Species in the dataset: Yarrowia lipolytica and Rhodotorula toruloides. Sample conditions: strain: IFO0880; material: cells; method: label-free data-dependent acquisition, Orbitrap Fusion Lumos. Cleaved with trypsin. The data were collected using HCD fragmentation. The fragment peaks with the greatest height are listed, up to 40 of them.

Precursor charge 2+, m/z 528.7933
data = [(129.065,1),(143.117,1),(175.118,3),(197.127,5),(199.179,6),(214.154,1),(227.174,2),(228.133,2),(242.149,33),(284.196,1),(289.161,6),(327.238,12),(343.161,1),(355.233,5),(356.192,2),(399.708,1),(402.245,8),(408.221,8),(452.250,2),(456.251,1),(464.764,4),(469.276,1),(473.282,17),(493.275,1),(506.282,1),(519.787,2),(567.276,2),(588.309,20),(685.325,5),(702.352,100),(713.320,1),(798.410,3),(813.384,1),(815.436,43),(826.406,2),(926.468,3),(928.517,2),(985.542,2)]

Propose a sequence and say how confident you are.
* AGLINDALNR, very strong

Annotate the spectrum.
mz,ion
175.12,y1
289.16,y2
402.25,y3
473.28,y4
588.31,y5
702.35,y6
815.44,y7
408.22,y7^2
928.52,y8
464.76,y8^2
985.54,y9
493.28,y9^2
129.07,b2
242.15,b3
355.23,b4
469.28,b5
456.25,y4-NH3
685.33,y6-NH3
798.41,y7-NH3
399.71,y7-NH3^2
452.25,b5-NH3
567.28,b6-NH3
214.15,a3
327.24,a4
519.79,prec-H2O^2
199.18,internal-LI-CO
227.17,internal-LI
228.13,internal-IN
284.20,internal-GLI
343.16,internal-IND

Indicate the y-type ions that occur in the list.
y1, y2, y3, y4, y5, y6, y7, y8 and y9.

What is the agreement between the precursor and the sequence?
The theoretical m/z is 528.7935, which gives an error of -0.3 ppm.

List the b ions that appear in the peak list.
b2, b3, b4 and b5.

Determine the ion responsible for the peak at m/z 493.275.
That's y9^2 at m/z 493.275, in other words the last 9 residues (GLINDALNR), charge 2+.